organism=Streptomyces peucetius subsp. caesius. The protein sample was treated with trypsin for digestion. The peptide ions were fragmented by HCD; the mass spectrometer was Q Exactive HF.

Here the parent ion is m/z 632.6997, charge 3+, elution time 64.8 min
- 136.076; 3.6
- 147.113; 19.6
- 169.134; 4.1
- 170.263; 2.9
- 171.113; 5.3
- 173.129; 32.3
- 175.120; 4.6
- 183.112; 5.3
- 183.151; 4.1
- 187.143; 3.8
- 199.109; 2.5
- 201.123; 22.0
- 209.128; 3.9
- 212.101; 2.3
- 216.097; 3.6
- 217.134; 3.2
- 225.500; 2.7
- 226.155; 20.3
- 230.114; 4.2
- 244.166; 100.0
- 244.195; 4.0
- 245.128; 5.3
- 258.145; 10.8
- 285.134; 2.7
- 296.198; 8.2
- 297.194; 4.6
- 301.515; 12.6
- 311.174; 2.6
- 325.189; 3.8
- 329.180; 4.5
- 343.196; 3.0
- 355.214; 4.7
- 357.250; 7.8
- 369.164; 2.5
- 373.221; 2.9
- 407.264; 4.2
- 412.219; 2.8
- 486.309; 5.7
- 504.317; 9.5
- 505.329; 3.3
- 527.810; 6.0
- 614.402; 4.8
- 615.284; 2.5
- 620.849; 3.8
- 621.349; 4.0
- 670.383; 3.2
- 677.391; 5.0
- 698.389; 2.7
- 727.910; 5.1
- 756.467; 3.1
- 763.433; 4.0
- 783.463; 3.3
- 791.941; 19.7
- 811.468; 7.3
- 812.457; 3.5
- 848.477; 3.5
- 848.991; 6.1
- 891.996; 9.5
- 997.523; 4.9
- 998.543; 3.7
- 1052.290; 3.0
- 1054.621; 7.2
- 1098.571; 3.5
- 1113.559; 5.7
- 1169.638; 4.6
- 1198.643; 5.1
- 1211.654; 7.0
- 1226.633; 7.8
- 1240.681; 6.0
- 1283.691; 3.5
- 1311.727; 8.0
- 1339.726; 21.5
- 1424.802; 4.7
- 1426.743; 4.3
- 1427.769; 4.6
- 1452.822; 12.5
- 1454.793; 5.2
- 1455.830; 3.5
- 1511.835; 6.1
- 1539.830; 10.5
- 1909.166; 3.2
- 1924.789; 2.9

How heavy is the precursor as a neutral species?
1895.077 Da. Working: subtract the proton mass 1.00728 from the m/z, then multiply by 3.

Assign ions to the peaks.
  147.11 y_1
  244.17 y_2
  357.25 y_3
  1054.62 y_9
  527.81 y_9²⁺
  1169.64 y_10
  677.39 y_12²⁺
  1454.79 y_13
  727.91 y_13²⁺
  763.43 y_14²⁺
  791.94 y_15²⁺
  848.48 y_16²⁺
  892.00 y_17²⁺
  201.12 b_2
  1240.68 b_12
  620.85 b_12²⁺
  1426.74 b_14
  1539.83 b_15
  226.16 y_2-H2O
  183.11 b_2-H2O
  296.20 b_3-H2O
  173.13 a_2
  1511.84 a_15
  171.11 internal LG
  212.10 internal GAT-H2O
  230.11 internal GAT
  258.15 internal SLG
  329.18 internal SLGA
  343.20 internal LGAT
  621.35 b_12²⁺ 13C

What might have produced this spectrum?
ISLGATIADLREEGLLPK
Reliability: 0.99

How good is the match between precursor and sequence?
From the calculated m/z, 632.6982, an error of +2.4 ppm follows.

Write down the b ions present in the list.
b2, b12, b14 and b15.